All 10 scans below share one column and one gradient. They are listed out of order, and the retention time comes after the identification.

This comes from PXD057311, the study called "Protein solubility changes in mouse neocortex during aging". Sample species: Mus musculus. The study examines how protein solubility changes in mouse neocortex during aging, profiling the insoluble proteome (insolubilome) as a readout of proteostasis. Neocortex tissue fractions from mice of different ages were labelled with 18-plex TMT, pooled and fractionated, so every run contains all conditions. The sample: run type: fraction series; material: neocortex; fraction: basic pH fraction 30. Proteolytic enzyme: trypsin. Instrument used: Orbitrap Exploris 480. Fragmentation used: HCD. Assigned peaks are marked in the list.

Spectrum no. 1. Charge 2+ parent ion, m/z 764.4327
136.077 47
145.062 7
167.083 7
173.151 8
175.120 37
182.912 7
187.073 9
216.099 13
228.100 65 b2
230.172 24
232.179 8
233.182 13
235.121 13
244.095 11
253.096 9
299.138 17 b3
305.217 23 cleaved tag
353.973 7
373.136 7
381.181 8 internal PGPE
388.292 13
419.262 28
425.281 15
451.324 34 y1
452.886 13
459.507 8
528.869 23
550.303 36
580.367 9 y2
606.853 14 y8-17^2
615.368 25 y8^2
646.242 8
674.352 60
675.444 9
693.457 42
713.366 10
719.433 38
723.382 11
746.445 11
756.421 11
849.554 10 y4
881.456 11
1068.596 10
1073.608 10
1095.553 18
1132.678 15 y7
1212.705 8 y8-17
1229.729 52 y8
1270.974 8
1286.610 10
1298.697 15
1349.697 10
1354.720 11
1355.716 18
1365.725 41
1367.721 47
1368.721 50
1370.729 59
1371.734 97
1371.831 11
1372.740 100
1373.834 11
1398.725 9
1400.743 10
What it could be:
1. [Acetyl]-ANAPGPEIREK[TMTpro] (99%)
Elution time: 46.3 minutes

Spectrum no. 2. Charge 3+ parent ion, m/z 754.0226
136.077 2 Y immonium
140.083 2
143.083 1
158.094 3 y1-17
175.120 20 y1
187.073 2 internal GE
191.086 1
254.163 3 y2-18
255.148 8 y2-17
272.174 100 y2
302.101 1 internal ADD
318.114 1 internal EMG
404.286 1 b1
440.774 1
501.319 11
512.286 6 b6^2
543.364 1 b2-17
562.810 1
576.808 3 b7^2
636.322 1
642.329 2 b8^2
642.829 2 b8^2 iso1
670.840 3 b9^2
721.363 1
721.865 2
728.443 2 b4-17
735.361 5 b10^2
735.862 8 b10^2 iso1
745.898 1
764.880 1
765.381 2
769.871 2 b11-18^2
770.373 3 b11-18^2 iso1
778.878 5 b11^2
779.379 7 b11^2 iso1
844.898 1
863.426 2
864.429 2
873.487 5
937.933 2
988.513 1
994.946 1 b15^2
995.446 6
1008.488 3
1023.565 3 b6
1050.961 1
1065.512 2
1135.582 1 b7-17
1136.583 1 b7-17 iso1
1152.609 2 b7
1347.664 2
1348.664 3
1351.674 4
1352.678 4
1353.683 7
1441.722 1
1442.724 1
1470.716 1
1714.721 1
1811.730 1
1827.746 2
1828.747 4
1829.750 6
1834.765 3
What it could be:
1. [TMTpro]-VRGQYDEMGESMADDPR (99%)
Likely also present: [TMTpro]-SEDSGLDGVVAR, charge 2, m/z 754.91; its peaks: 501.319 -> y5, 636.322 -> b3, 873.487 -> y9, 988.513 -> y10, 1008.488 -> b7, 1065.512 -> b8
Elution time: 55.1 minutes

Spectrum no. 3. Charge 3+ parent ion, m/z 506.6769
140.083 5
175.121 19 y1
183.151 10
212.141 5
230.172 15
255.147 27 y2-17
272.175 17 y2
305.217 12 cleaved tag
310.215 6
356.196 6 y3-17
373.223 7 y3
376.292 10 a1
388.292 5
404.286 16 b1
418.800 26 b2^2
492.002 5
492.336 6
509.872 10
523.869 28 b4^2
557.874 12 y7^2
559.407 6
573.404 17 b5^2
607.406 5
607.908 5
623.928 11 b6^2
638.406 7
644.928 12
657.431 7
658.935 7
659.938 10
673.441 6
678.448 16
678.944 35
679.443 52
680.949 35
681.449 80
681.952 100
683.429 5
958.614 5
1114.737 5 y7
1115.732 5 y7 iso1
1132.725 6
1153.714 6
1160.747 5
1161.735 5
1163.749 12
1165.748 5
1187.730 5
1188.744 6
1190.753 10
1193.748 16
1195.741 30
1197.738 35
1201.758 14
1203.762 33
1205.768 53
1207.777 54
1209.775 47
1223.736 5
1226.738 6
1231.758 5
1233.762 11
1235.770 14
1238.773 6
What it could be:
1. [TMTpro]-VK[TMTpro]PIVTPR (99%)
Elution time: 53.7 minutes

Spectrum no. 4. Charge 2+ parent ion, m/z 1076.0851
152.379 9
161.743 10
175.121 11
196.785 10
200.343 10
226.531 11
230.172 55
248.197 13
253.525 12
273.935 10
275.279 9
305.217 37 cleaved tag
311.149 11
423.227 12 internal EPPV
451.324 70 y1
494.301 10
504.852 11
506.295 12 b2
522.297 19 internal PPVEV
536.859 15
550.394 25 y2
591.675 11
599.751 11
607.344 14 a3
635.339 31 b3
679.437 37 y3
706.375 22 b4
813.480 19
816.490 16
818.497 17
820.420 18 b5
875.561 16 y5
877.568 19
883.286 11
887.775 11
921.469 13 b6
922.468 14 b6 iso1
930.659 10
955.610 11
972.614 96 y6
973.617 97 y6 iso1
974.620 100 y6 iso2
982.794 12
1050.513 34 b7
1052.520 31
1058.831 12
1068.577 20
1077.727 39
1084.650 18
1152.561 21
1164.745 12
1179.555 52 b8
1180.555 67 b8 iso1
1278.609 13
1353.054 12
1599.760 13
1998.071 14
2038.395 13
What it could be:
1. [TMTpro]-SNEANTEEPPVEVK[TMTpro] (99%)
Elution time: 64.9 minutes

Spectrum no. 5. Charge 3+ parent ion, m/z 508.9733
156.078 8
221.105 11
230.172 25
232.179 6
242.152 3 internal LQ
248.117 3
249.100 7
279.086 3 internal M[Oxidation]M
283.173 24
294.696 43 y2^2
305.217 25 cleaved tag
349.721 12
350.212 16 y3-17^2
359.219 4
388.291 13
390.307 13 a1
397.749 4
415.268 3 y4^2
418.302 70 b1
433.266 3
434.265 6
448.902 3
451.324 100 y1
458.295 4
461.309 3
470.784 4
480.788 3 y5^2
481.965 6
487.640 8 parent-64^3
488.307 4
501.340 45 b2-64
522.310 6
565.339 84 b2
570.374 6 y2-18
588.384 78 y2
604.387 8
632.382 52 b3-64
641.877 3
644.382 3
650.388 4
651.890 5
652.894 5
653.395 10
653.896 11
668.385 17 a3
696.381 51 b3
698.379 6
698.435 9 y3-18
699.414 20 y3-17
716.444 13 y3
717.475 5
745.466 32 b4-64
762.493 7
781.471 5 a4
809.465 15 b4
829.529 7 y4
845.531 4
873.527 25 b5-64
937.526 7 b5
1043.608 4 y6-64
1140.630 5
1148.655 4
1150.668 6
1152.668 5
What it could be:
1. [TMTpro]-LM[Oxidation]MLQHK[TMTpro] (99%)
Elution time: 62.3 minutes

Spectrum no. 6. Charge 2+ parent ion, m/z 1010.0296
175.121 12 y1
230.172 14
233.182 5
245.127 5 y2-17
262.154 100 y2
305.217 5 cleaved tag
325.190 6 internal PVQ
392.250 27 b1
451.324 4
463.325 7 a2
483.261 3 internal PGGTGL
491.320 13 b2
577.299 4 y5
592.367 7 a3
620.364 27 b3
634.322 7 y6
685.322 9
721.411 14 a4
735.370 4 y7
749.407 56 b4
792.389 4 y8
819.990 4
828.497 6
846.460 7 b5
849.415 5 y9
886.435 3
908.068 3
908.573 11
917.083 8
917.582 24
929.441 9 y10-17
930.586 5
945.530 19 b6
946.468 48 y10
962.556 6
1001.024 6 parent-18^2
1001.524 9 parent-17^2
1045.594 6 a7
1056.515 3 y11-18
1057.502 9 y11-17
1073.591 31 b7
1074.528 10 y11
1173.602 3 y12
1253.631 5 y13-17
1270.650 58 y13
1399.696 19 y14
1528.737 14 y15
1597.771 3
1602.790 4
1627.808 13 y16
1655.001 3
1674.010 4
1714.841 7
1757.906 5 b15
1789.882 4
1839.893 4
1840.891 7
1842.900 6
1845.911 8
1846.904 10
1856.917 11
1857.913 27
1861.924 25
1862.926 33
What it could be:
1. [TMTpro]-SVEEPVQPGGTGLSDSR (99%)
Elution time: 61.9 minutes

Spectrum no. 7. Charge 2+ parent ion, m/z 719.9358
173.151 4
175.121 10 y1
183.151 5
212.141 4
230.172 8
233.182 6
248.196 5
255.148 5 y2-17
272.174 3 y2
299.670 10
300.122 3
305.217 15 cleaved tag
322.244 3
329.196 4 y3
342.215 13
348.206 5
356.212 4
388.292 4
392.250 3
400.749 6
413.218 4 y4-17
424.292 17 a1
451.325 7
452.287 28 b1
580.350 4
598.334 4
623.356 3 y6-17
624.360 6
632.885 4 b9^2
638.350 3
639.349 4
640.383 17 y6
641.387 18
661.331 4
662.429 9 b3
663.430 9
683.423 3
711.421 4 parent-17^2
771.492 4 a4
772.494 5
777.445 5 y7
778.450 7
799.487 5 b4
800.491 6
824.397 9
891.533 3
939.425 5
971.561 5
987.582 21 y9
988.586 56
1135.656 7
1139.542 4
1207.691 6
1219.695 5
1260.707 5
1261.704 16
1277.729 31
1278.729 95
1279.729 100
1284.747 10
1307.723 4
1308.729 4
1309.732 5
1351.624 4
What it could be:
1. [TMTpro]-FPLHPLTGPR (99%)
Elution time: 74.4 minutes

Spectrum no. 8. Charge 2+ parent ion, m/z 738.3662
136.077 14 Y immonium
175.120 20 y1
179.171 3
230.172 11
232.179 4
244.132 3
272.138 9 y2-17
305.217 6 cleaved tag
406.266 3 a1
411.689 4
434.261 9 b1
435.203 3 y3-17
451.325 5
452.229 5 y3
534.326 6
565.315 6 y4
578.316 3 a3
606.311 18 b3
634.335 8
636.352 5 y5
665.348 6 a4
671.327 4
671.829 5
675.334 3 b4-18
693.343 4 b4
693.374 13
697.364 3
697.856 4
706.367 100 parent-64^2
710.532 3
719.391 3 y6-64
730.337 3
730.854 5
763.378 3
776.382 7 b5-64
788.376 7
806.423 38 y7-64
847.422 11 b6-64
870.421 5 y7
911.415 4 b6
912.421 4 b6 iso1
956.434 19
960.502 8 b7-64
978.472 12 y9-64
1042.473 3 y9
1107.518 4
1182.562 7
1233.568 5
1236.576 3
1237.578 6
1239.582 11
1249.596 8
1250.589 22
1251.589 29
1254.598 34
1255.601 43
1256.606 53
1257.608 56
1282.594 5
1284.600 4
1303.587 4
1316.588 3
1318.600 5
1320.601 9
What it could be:
1. [TMTpro]-EGDSM[Oxidation]ALYNR (99%)
Elution time: 32.7 minutes

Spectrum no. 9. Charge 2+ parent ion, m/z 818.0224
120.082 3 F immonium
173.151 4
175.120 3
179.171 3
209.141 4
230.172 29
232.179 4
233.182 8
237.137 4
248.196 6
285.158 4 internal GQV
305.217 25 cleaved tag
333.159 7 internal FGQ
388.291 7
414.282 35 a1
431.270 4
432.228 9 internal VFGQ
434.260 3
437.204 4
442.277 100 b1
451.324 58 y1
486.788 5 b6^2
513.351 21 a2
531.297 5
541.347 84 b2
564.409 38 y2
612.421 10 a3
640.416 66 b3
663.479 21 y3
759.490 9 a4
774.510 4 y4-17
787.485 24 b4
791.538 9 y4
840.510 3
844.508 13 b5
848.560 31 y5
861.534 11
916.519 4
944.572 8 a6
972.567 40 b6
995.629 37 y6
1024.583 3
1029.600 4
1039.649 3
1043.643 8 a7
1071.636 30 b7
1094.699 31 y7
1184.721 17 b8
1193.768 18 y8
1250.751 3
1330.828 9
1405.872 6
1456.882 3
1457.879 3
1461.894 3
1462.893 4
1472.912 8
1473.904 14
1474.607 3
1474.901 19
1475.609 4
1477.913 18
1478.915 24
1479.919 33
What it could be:
1. [TMTpro]-HVVFGQVIK[TMTpro] (99%)
Elution time: 77.2 minutes

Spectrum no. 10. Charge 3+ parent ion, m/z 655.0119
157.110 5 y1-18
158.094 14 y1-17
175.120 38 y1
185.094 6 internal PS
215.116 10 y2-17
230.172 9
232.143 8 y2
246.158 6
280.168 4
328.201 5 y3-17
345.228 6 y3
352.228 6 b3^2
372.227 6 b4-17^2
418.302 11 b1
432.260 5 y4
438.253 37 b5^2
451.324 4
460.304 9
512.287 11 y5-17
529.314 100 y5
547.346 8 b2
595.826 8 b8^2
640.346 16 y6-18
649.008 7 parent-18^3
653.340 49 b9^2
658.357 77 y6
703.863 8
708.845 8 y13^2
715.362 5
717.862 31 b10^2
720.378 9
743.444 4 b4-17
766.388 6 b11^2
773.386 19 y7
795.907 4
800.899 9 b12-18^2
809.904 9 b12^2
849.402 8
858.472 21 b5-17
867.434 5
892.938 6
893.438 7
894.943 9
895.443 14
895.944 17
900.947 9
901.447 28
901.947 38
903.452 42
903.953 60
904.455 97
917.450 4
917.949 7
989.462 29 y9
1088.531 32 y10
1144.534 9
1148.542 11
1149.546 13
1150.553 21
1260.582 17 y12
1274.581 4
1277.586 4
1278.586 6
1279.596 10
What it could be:
1. [TMTpro]-LERGDVSEDEPSLGR (99%)
Elution time: 54.7 minutes